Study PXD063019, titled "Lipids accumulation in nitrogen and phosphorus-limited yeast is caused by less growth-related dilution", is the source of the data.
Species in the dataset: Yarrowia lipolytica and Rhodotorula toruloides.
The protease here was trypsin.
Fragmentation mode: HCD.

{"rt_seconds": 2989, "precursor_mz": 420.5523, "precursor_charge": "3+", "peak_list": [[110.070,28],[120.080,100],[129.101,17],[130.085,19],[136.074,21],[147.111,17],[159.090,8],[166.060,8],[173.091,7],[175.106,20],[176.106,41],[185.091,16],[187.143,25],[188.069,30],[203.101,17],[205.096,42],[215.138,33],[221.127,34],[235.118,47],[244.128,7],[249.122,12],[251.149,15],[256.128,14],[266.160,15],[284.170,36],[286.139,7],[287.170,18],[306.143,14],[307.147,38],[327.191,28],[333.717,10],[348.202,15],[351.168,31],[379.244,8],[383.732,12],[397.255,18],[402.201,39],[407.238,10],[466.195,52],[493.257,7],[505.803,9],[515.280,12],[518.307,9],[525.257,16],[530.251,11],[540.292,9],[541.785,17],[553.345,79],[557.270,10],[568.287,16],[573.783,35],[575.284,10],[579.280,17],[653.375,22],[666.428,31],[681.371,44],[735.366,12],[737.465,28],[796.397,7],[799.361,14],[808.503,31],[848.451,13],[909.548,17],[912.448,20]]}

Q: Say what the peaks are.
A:
147.111	y1
351.168	y3
466.195	y4
579.280	y5
799.361	y7
912.448	y8
525.257	y9^2
573.783	y10^2
348.202	b3
518.307	b5
681.371	b6
557.270	b10^2
129.101	y1-H2O
130.085	y1-NH3
287.170	y3-CH4SO
515.280	y5-CH4SO
735.366	y7-CH4SO
848.451	y8-CH4SO
493.257	y9-CH4SO^2
541.785	y10-CH4SO^2
653.375	a6
286.139	int. LDG
568.287	int. PHLGY
110.070	imm. H
136.074	imm. Y

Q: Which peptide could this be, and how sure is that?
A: {"LPHLGYLDGM(+15.99)K": "secure, 99%"}
Likely co-fragmented peptide: FTTTAALGVIHK, 3+, precursor 420.24. Ions: b2 249.122, y2 284.170, y3 397.255, y5 553.345, y6 666.428, y7 737.465, y8 808.503, y9 909.548